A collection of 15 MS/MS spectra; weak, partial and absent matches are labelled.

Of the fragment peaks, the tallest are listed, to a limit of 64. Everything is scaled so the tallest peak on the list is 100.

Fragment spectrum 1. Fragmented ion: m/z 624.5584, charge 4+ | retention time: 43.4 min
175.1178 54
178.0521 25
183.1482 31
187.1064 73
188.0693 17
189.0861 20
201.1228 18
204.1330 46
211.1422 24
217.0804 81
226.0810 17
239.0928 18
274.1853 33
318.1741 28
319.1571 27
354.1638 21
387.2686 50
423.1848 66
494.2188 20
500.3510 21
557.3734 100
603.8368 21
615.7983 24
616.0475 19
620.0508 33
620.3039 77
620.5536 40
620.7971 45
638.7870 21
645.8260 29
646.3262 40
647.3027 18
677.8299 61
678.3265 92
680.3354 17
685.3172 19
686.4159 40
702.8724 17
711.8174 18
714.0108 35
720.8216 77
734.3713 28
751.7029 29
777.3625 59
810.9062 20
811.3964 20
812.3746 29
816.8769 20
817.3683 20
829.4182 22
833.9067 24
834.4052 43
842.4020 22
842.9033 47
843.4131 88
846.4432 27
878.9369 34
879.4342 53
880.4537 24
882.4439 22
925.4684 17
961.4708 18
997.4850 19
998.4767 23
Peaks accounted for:
- y1 +R, 175.1178
- y2 +V, 274.1853
- y3 +I, 387.2686
- y4 +L, 500.3510
- y5 +G, 557.3734
- y6 +E, 686.4159
- y7 +C[+57.0215], 846.4432
- y8 +D, 961.4708
- y12^2, 720.8216
- y13^2 +I, 777.3625
- y14^2 +L, 833.9067
- y18^3, 714.0108
- y19^3 +L, 751.7029
- b11^2, 647.3027
- y7-NH3, 829.4182
- y12-H2O^2, 711.8174
- b2-NH3, 226.0810
- b7-H2O, 811.3964
- b7-NH3, 812.3746
- b11-NH3^2, 638.7870
- b14-NH3^2, 816.8769
- precursor-H2O^4, 620.0508
- precursor-NH3^4, 620.3039
- precursor-NH3^4 iso1, 620.5536
- y14^2 iso1, 834.4052
Putative IDs: {"QNLSKEELIAELQDC[+57.0215]EGLIVR + a calcium ion in place of two protons (+37.947 Da) (site open)": 0.90}
Precursor neutral mass: 2494.204 Da

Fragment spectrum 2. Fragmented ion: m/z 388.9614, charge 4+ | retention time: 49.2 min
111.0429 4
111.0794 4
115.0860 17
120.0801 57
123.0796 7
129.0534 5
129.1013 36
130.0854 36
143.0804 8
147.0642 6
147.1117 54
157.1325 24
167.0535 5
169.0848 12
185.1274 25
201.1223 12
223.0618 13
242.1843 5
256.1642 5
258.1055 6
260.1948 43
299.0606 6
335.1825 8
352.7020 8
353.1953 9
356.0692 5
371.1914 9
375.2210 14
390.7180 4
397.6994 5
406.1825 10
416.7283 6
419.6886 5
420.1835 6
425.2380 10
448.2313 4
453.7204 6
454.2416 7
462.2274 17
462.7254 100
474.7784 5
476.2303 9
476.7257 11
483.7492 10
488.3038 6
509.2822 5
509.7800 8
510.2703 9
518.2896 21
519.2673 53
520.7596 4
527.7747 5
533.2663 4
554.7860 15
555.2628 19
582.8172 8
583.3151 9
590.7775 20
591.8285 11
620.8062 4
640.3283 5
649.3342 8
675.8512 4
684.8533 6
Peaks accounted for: -
Putative IDs: unassigned
Precursor neutral mass: 1551.816 Da

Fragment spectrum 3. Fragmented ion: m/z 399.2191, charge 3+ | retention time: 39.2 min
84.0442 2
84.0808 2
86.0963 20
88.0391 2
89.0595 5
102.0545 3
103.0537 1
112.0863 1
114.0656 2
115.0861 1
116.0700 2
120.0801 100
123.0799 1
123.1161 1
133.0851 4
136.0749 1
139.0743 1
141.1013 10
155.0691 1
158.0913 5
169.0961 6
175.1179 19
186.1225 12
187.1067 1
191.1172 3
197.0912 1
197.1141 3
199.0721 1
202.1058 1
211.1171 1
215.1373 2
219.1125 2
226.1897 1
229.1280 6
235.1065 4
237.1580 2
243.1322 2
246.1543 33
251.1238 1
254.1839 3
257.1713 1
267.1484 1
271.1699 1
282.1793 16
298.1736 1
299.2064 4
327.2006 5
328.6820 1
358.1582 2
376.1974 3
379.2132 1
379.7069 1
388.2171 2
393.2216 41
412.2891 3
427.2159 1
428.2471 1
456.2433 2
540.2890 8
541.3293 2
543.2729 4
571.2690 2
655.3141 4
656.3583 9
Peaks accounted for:
- y1 +R, 175.1179
- y2 +A, 246.1543
- y3 +F, 393.2216
- y3^2, 197.1141
- y4 +F, 540.2890
- y5 +D, 655.3141
- b2 +[+57.0215]-LK, 299.2064
- b3 +L, 412.2891
- b4 +E, 541.3293
- b4^2, 271.1699
- b5 +D, 656.3583
- b5^2, 328.6820
- y1-NH3, 158.0913
- y2-NH3, 229.1280
- y3-NH3, 376.1974
- b2-NH3, 282.1793
- b2-H2O^2, 141.1013
- internal FA-CO, 191.1172
- internal LE-CO, 215.1373
- internal FA, 219.1125
- internal LE, 243.1322
- internal LED, 358.1582
- immonium E-H2O, 84.0442
- immonium K-NH3, 84.0808
- immonium L/I, 86.0963
- immonium D, 88.0391
- immonium E, 102.0545
- immonium R-NH3, 112.0863
- immonium F, 120.0801
Putative IDs: {"[+57.0215]-LKLEDFFAR": 0.60, "LK[+57.0215]LEDFFAR": 0.15}
Precursor neutral mass: 1194.635 Da

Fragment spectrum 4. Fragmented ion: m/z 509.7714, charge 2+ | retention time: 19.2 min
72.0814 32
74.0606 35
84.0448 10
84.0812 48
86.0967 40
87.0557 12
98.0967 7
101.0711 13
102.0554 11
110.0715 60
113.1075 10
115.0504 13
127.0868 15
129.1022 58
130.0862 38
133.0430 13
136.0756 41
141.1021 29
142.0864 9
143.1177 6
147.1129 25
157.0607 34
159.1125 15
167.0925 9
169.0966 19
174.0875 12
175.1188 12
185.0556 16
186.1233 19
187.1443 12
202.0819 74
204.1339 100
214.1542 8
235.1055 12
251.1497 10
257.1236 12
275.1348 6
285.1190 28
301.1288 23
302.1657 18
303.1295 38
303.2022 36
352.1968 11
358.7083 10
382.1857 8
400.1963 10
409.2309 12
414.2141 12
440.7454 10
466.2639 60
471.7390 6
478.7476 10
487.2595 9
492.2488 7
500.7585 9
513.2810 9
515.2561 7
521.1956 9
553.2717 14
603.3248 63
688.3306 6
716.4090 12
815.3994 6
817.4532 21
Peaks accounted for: -
Putative IDs: no reliable match
Precursor neutral mass: 1017.528 Da

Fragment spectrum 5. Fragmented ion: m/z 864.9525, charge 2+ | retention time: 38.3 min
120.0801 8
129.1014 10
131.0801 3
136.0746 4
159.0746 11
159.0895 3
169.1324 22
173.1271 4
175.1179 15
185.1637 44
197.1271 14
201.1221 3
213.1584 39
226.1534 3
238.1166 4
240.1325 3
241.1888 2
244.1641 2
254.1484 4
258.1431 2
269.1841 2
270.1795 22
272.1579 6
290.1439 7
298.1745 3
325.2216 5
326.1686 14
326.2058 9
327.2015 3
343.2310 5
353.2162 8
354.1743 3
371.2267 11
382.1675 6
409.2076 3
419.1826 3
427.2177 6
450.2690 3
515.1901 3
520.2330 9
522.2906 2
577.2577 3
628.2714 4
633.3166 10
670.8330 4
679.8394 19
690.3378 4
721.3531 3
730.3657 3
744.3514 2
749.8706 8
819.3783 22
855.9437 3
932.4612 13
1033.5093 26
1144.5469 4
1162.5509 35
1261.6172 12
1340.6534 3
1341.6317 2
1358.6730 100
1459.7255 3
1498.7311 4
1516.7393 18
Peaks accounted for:
- y1 +R, 175.1179
- y2 +D, 290.1439
- y3 +E, 419.1826
- y4 +T, 520.2330
- y5 +L, 633.3166
- y6 +E[+57.0215], 819.3783
- y7 +I, 932.4612
- y8 +T, 1033.5093
- y9 +E, 1162.5509
- y10 +V, 1261.6172
- y11 +P, 1358.6730
- y11^2, 679.8394
- y12 +T, 1459.7255
- y12^2, 730.3657
- y13 +G, 1516.7393
- b2 +VL, 213.1584
- b3 +G, 270.1795
- b4 +T, 371.2267
- y9-H2O, 1144.5469
- y11-H2O, 1340.6534
- y11-H2O^2, 670.8330
- y12-H2O^2, 721.3531
- y13-H2O, 1498.7311
- y13-H2O^2, 749.8706
- b4-H2O, 353.2162
- b5-H2O, 450.2690
- a2, 185.1637
- a4, 343.2310
- precursor-H2O^2, 855.9437
- internal GT-CO, 131.0801
- internal GT, 159.0746
- internal PV-CO, 169.1324
- internal PV, 197.1271
- internal LGT-H2O, 254.1484
- internal LGT, 272.1579
- internal TPV, 298.1745
- internal PVE, 326.1686
- internal TPVE, 427.2177
Putative IDs: {"VLGTPVETIE[+57.0215]LTEDR": 0.75}
Precursor neutral mass: 1727.890 Da

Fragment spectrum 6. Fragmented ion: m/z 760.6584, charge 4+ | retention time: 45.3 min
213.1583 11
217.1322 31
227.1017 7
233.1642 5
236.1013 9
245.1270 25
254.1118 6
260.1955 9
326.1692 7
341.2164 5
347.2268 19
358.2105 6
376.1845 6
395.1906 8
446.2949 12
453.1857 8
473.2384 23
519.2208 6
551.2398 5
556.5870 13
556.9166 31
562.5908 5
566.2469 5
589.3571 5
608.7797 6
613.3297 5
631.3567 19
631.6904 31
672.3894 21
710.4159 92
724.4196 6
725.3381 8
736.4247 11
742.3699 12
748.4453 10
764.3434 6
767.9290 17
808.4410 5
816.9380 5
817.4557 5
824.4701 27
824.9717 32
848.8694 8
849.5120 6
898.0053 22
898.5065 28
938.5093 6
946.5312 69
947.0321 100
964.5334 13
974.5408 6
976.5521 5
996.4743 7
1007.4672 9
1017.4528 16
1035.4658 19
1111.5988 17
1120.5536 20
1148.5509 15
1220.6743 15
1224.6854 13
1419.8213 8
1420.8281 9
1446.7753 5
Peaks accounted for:
- y2 +IK, 260.1955
- y3 +S, 347.2268
- y4 +V, 446.2949
- y6 +PE, 672.3894
- y13, 1419.8213
- y13^2, 710.4159
- y14^2 +D, 767.9290
- y15^2 +L, 824.4701
- y16^2 +F, 898.0053
- y17^2 +P, 946.5312
- y17^3, 631.3567
- b2 +LV, 213.1583
- b3 +Q, 341.2164
- b6 +NGT, 613.3297
- b7 +E[+21.9819], 764.3434
- b10 +PSS, 1035.4658
- b11 +L, 1148.5509
- b10-H2O, 1017.4528
- a10, 1007.4672
- a11, 1120.5536
- internal LDP, 326.1692
- internal LPF, 358.2105
- internal FLD, 376.1845
- internal PFLD, 473.2384
- y17^3 iso1, 631.6904
- y15^2 iso1, 824.9717
- y16^2 iso1, 898.5065
- y17^2 iso1, 947.0321
- y13 iso1, 1420.8281
Putative IDs: {"LVQNGTEPSSLPFLDPNARPLVPEVSIK plus a sodium ion in place of a proton (+21.982 Da), site not determined": 0.90}
Precursor neutral mass: 3038.604 Da

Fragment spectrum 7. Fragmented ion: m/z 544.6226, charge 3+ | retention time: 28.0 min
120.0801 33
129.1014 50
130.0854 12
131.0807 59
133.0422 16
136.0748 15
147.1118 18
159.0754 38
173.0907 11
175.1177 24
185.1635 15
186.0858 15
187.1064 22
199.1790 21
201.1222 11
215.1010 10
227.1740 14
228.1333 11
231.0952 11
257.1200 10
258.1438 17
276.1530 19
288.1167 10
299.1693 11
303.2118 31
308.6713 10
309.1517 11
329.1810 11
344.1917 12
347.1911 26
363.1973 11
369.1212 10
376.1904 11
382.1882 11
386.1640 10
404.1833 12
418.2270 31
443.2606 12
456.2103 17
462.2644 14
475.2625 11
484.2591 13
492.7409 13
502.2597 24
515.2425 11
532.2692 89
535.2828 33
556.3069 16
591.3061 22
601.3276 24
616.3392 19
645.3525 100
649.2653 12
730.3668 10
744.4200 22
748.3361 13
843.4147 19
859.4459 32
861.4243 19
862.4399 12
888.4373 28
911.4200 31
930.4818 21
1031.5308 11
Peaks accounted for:
- y1 +K, 147.1118
- y2 +E, 276.1530
- y3 +A, 347.1911
- y4 +A, 418.2270
- y5 +N, 532.2692
- y6 +I, 645.3525
- y7 +V, 744.4200
- y8 +D, 859.4459
- y9 +A, 930.4818
- y10 +T, 1031.5308
- b2 +SA, 159.0754
- y1-H2O, 129.1014
- y1-NH3, 130.0854
- y2-H2O, 258.1438
- y3-H2O, 329.1810
- y5-NH3, 515.2425
- a2, 131.0807
- internal AT, 173.0907
- internal NA, 186.0858
- internal DV-CO, 187.1064
- internal VT, 201.1222
- internal DV, 215.1010
- internal IN, 228.1333
- internal TAD, 288.1167
- internal INA, 299.1693
- internal NAAE, 386.1640
Putative IDs: {"SATK[+114.0317]VTADVINAAEK": 0.90}
Modified residues: glutarylation on K4 | Monoisotopic mass: 1630.8414 Da | Bond coverage: 11 of 14 | Precursor neutral mass: 1630.846 Da | Order not shown by the fragments: S1-A2, T3-V5

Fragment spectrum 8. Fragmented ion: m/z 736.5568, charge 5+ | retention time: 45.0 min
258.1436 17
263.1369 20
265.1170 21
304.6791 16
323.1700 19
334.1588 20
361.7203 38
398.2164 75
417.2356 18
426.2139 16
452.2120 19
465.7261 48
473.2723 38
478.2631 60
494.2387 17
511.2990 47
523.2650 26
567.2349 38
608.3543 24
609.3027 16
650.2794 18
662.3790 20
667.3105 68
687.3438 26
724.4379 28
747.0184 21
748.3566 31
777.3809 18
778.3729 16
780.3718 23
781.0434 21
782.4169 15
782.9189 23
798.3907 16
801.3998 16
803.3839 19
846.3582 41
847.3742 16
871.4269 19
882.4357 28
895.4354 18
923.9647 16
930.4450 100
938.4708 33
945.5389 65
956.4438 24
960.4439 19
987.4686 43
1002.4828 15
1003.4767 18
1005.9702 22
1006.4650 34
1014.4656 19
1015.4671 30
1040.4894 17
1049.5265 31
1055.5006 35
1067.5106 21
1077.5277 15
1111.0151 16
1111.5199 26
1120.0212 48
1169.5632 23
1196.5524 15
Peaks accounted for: -
Putative IDs: no peptide assigned
Precursor neutral mass: 3677.748 Da

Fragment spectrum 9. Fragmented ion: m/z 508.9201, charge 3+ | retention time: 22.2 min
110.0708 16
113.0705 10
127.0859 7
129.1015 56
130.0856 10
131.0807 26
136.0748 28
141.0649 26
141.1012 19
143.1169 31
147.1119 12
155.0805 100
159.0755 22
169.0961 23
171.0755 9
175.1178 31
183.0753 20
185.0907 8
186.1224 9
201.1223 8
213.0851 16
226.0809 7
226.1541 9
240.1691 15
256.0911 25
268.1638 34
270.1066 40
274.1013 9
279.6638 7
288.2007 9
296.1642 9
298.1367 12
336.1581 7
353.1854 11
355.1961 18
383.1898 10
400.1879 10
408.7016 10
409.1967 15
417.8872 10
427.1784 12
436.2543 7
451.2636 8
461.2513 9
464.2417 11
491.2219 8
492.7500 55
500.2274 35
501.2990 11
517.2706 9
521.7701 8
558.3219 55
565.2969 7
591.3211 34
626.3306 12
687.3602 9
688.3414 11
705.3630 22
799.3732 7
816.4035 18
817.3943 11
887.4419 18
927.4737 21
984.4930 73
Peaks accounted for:
- y1 +K, 147.1119
- y4 +PK[+57.0215]E, 558.3219
- y4^2, 279.6638
- y5 +E, 687.3602
- y6 +E, 816.4035
- y6^2, 408.7016
- y7 +A, 887.4419
- y8 +P, 984.4930
- y8^2, 492.7500
- y11^2 +PGL, 626.3306
- y11^3, 417.8872
- b2 +AS, 159.0755
- b3 +D, 274.1013
- y1-H2O, 129.1015
- y1-NH3, 130.0856
- y6-NH3, 799.3732
- y6-NH3^2, 400.1879
- b2-H2O, 141.0649
- b3-H2O, 256.0911
- a2, 131.0807
- internal PGL, 268.1638
- internal DPG, 270.1066
- internal PAE, 298.1367
- internal DPGL, 383.1898
- internal PAEE, 427.1784
- internal PGLPA, 436.2543
- internal PGLPAE, 565.2969
Putative IDs: {"ASDPGLPAEEPK[+57.0215]EK": 0.40, "ASDPGLPAEEPKE[+57.0215]K": 0.30}
Precursor neutral mass: 1523.738 Da

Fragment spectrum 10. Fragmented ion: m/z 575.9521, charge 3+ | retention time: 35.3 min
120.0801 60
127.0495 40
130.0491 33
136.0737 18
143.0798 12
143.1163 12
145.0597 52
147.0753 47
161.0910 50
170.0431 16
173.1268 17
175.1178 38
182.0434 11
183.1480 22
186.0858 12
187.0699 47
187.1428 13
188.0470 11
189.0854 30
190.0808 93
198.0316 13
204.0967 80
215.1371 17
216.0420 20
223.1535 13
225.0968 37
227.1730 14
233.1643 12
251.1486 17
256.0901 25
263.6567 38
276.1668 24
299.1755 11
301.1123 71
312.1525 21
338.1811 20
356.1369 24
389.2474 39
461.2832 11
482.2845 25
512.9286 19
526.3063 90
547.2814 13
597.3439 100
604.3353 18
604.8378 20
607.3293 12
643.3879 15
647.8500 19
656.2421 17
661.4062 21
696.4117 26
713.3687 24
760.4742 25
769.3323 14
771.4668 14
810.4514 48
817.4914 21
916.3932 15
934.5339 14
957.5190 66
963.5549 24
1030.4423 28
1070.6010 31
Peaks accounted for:
- y1 +R, 175.1178
- y3 +TL, 389.2474
- y4 +H, 526.3063
- y4^2, 263.6567
- y5 +A, 597.3439
- y5^2, 299.1755
- y6 +V, 696.4117
- y7 +N, 810.4514
- y8 +F, 957.5190
- y9 +L, 1070.6010
- y10^2 +H, 604.3353
- y11^2 +S, 647.8500
- y12^2 +M, 713.3687
- b2 +[+57.0215]-DQ, 301.1123
- b5 +MSH, 656.2421
- b6 +L, 769.3323
- b7 +F, 916.3932
- b8 +N, 1030.4423
- a1, 145.0597
- internal TL-CO, 187.1428
- internal TL, 215.1371
- internal HL-CO, 223.1535
- internal SH, 225.0968
- internal HL, 251.1486
- internal SHL, 338.1811
- internal MSH, 356.1369
- immonium F, 120.0801
- y10^2 iso1, 604.8378
Putative IDs: {"[+57.0215]-DQMSHLFNVAHTLR": 0.50, "D[+57.0215]QMSHLFNVAHTLR": 0.20}
Precursor neutral mass: 1724.834 Da

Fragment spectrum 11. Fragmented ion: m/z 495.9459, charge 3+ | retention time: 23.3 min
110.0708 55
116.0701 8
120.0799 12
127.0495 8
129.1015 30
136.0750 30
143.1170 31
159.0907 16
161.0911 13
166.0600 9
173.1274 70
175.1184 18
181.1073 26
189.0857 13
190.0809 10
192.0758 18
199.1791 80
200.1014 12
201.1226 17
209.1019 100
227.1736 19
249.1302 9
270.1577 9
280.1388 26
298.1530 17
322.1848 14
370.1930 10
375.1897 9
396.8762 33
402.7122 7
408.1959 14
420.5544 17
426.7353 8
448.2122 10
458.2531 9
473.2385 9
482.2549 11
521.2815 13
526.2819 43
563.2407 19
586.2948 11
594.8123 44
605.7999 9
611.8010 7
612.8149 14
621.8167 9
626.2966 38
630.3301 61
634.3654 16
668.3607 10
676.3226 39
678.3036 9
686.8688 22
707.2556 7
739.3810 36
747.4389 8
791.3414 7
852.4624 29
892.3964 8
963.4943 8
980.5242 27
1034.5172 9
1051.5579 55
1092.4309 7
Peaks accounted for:
- y1 +R, 175.1184
- y3^2 +QH[+57.0215], 249.1302
- y4 +E, 626.2966
- y5 +L, 739.3810
- y5^2, 370.1930
- y6 +L, 852.4624
- y6^2, 426.7353
- y7 +Q, 980.5242
- y8 +A, 1051.5579
- y8^2, 526.2819
- y9^2 +H, 594.8123
- y9^3, 396.8762
- y10^2 +A, 630.3301
- y10^3, 420.5544
- y11^2 +I, 686.8688
- y11^3, 458.2531
- b2 +II, 227.1736
- b6, 634.3654
- b7 +L, 747.4389
- y7-NH3, 963.4943
- y7-NH3^2, 482.2549
- y9-NH3^2, 586.2948
- y10-NH3^2, 621.8167
- a2, 199.1791
- internal AH-CO, 181.1073
- internal AQ, 200.1014
- internal AH, 209.1019
- internal AHA, 280.1388
- internal IAH, 322.1848
- internal AHAQ, 408.1959
- immonium H, 110.0708
Putative IDs: {"IIAHAQLLEQH[+57.0215]R": 0.65, "IIAHAQLLE[+57.0215]QHR": 0.05}
Precursor neutral mass: 1484.816 Da

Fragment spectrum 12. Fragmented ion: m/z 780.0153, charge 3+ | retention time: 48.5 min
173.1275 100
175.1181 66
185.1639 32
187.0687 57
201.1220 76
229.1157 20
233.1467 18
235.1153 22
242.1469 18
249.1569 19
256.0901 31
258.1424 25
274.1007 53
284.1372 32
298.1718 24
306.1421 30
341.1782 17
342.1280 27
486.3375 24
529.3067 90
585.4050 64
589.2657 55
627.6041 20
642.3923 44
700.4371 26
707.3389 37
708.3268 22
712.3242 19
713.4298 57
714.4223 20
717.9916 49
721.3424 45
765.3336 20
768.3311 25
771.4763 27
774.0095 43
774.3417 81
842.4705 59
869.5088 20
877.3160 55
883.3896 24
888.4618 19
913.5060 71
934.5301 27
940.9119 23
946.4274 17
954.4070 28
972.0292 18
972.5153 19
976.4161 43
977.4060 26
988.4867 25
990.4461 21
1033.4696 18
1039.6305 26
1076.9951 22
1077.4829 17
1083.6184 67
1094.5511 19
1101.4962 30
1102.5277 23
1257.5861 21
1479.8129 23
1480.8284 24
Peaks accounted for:
- y1 +R, 175.1181
- y4 +VVL, 486.3375
- y5 +V, 585.4050
- y6 +D, 700.4371
- y7 +A, 771.4763
- y8 +Y, 934.5301
- y9 +C[+57.0215], 1094.5511
- y12^2 +TMS, 707.3389
- y16^2, 940.9119
- y17^2 +A, 976.4161
- y19^3 +SL, 717.9916
- b2 +GE, 187.0687
- b3 +S, 274.1007
- b3-H2O, 256.0901
- precursor-H2O^3, 774.0095
- precursor-NH3^3, 774.3417
Putative IDs: {"GESLADSVQTMSC[+57.0215]YADVVVLR with a calcium ion in place of two protons (+37.947 Da) (unlocalised)": 0.90}
Precursor neutral mass: 2337.024 Da

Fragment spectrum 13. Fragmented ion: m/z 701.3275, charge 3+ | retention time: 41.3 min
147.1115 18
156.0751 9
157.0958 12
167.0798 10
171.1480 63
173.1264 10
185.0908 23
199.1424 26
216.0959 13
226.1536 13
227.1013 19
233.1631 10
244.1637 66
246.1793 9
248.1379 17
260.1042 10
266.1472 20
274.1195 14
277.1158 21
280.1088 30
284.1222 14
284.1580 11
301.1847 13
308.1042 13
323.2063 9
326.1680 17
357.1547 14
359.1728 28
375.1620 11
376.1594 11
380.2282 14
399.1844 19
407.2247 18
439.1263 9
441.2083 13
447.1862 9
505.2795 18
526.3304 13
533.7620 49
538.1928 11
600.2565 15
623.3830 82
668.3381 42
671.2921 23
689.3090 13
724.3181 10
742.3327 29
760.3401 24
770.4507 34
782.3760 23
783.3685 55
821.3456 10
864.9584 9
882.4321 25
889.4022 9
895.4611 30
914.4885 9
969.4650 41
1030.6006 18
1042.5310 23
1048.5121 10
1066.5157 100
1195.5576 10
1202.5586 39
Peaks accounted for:
- y1 +K, 147.1115
- y2 +V, 246.1793
- y3^2 +V, 173.1264
- y4 +C[+57.0215], 505.2795
- y5 +Y, 668.3381
- y6 +D, 783.3685
- y7 +V, 882.4321
- y8 +S, 969.4650
- y9 +P, 1066.5157
- y9^2, 533.7620
- y10 +E, 1195.5576
- b8, 689.3090
- b9 +A, 760.3401
- y9-H2O, 1048.5121
- b3-H2O, 284.1222
- b7-H2O, 600.2565
- b8-H2O, 671.2921
- b9-H2O, 742.3327
- b10-H2O, 889.4022
- internal TGG, 216.0959
- internal PSV-H2O, 266.1472
- internal PSV, 284.1580
- internal C[+57.0215]VV, 359.1728
- internal PSVD, 399.1844
- internal DYC[+57.0215], 439.1263
- internal VDYC[+57.0215], 538.1928
Putative IDs: {"N[+0.9840]SVTGGTAAFEPSVDYC[+57.0215]VVK": 0.98}
Modified residues: deamidation on N1 and carbamidomethylation on C17 | Monoisotopic mass: 2100.9674 Da | Bond coverage: 12 of 19 | Precursor neutral mass: 2100.961 Da | Order not shown by the fragments: N1-A8

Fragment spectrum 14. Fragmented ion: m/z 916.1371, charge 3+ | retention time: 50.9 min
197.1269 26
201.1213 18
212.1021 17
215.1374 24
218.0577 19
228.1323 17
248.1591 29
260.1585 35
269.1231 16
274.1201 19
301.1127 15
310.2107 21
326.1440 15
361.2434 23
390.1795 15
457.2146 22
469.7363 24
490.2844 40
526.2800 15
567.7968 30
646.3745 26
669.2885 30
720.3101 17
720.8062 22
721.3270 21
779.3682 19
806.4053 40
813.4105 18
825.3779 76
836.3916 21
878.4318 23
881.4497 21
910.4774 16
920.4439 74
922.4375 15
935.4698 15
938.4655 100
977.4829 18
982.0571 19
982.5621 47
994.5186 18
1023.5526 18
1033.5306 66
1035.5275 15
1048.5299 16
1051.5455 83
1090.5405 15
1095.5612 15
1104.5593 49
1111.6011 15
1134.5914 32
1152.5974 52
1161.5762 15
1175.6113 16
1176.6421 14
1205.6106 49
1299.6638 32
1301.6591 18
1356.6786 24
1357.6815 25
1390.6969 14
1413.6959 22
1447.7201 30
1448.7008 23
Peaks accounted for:
- y2 +TK, 248.1591
- y3 +L, 361.2434
- y4 +E, 490.2844
- y6 +GV, 646.3745
- y7 +C[+57.0215], 806.4053
- y8 +N, 920.4439
- y9 +L, 1033.5306
- y10 +A, 1104.5593
- y11 +T, 1205.6106
- y13 +GQ, 1390.6969
- y14 +G, 1447.7201
- b2 +[+57.0215]-NE, 301.1127
- b3 +R, 457.2146
- b5 +PD, 669.2885
- b7 +GV, 825.3779
- b8 +L, 938.4655
- b8^2, 469.7363
- b9 +L, 1051.5455
- b9^2, 526.2800
- b10 +T, 1152.5974
- b11 +F, 1299.6638
- b12 +G, 1356.6786
- b13 +G, 1413.6959
- b4-NH3^2, 269.1231
- b5-H2O^2, 326.1440
- b10-H2O, 1134.5914
- b10-H2O^2, 567.7968
- a9, 1023.5526
- internal LT-H2O, 197.1269
- internal LT, 215.1374
- internal C[+57.0215]G, 218.0577
- internal LN, 228.1323
- b12 iso1, 1357.6815
Putative IDs: {"[+57.0215]-NERPDGVLLTFGGQTALNC[+57.0215]GVELTK": 0.35, "NE[+57.0215]RPDGVLLTFGGQTALNC[+57.0215]GVELTK": 0.30}
Precursor neutral mass: 2745.389 Da

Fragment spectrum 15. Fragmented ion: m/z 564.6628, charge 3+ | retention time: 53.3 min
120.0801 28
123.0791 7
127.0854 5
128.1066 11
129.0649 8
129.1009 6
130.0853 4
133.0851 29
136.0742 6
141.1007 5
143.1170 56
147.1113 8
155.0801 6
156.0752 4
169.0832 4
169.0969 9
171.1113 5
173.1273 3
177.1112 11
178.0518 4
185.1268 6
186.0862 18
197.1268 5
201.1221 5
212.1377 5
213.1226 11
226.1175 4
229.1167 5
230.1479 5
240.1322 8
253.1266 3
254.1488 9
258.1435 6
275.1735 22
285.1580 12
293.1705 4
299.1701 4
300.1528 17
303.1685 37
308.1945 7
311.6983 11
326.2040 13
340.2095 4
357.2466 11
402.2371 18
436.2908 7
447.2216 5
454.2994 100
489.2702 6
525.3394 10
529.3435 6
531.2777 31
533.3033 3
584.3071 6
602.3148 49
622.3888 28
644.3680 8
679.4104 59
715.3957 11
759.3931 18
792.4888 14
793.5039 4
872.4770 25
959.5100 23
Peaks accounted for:
- y1 +K, 147.1113
- y3 +PL, 357.2466
- y4 +P, 454.2994
- y5 +A, 525.3394
- y6 +P, 622.3888
- y6^2, 311.6983
- y7 +G, 679.4104
- y7^2, 340.2095
- y8 +I, 792.4888
- b2 +[+42.0106]-LF, 303.1685
- b3 +V, 402.2371
- b4 +E, 531.2777
- b5 +A, 602.3148
- b6 +L, 715.3957
- y1-H2O, 129.1009
- y1-NH3, 130.0853
- y4-H2O, 436.2908
- b2-H2O, 285.1580
- b5-H2O, 584.3071
- a1, 128.1066
- a2, 275.1735
- internal GP-CO, 127.0854
- internal PA-CO, 141.1007
- internal LG-CO, 143.1170
- internal GP, 155.0801
- internal PA, 169.0969
- internal LG, 171.1113
- internal AL, 185.1268
- internal GQ, 186.0862
- internal VE-CO, 201.1221
- internal GPA, 226.1175
- internal VE, 229.1167
- internal LGQ, 299.1701
- internal VEA, 300.1528
- internal PPL, 308.1945
- internal FVEA, 447.2216
- immonium F, 120.0801
Putative IDs: {"[+42.0106]-LFVEALGQIGPAPPLK": 0.85}
Modified residues: acetylation on the N-terminus | Monoisotopic mass: 1690.9658 Da | Bond coverage: 12 of 15 | Precursor neutral mass: 1690.967 Da | Order not shown by the fragments: L1-F2, G7-Q8, P14-L15

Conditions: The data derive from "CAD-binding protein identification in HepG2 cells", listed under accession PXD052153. Source species: Homo sapiens. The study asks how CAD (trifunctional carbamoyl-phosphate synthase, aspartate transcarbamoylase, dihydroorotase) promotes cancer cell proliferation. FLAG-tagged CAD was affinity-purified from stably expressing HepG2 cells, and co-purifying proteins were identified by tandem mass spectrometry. Anti-FLAG M2 agarose pull-down of FLAG-CAD from HepG2 cells, washed in ammonium bicarbonate, on-bead DTT/IAA reduction-alkylation and trypsin digestion, C18 cleanup; LC-MS/MS on Q Exactive. Recorded for this sample: strain: HepG2; material: cell lysate; genotype: stable expression of FLAG-tagged CAD; treatment: pull-down with bait FLAG-CAD; extract: anti-FLAG M2 affinity purification, on-bead tryptic digest. The proteins were cleaved with trypsin. Tandem mass spectra were obtained on Q Exactive by means of HCD fragmentation.